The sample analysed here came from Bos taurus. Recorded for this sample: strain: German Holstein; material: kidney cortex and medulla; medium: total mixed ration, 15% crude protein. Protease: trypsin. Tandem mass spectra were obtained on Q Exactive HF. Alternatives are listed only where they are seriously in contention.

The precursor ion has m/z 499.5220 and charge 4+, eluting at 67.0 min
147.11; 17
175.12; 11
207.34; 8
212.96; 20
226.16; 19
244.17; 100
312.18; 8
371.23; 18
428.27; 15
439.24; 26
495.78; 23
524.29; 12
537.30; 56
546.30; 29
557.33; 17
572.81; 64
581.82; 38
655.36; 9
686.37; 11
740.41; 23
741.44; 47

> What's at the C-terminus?
K = lysine.

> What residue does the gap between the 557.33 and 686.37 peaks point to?
The match is glutamate (E): gap 129.04, residue mass 129.04.

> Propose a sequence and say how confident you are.
RISASPQHLTAFEEAIPK
How sure: 0.99

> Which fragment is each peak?
| m/z | ion |
|---|---|
| 147.11 | y1 |
| 226.16 | y2-H2O |
| 244.17 | y2 |
| 439.24 | b8^2 |
| 495.78 | b9^2 |
| 537.30 | b10-H2O^2 |
| 546.30 | b10^2 |
| 557.33 | y5 |
| 572.81 | b11-H2O^2 |
| 581.82 | b11^2 |
| 655.36 | b12^2 |
| 686.37 | y6 |
| 740.41 | b7 |

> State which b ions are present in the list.
b7, b8, b9, b10, b11 and b12.

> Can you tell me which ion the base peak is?
For m/z 244.17, the assignment is y2: the last 2 residues (PK), charge 1+.